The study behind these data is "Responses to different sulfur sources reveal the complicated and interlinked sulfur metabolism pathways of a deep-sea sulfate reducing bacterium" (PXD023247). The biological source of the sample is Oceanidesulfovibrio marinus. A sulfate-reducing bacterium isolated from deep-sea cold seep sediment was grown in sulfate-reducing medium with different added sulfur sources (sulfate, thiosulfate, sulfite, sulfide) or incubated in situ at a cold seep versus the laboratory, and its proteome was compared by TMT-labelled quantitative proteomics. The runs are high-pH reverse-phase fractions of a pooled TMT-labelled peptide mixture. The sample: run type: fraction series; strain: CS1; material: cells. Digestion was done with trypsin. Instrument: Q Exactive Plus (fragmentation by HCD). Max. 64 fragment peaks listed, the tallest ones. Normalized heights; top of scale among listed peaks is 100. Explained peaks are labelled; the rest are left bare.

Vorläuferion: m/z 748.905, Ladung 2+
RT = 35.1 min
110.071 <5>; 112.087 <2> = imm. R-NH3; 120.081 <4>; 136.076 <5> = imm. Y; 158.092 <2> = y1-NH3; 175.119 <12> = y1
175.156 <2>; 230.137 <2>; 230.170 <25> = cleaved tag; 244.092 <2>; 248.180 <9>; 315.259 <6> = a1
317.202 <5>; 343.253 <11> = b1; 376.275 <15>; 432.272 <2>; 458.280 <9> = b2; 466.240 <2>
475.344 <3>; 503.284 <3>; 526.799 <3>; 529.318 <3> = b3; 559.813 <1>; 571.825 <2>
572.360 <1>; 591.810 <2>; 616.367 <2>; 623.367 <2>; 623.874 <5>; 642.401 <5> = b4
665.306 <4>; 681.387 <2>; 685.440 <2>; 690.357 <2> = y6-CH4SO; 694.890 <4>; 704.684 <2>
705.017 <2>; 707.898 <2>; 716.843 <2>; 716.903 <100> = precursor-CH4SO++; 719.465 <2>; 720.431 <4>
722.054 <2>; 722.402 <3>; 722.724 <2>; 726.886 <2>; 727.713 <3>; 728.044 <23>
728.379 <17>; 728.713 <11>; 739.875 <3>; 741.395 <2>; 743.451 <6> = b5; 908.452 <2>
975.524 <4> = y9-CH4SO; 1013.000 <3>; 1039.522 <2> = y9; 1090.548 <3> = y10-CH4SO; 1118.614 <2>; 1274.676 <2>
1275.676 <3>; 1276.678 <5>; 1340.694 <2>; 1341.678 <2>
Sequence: [TMT6plex]-IDALTPTM[Oxidation]YAR, confident
Monoisotopic mass: 1495.7908 Da | Share of listed intensity explained: 52% | Backbone bonds with an ion: 6 of 10 | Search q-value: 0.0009 | Protein match: 5-methyltetrahydropteroyltriglutamate--homocysteine methyltransferase (metE, A0ABX6NJU3) | Residues: 402-412 | Taxon: Oceanidesulfovibrio marinus | Order not fixed by the main ion series: P6-A10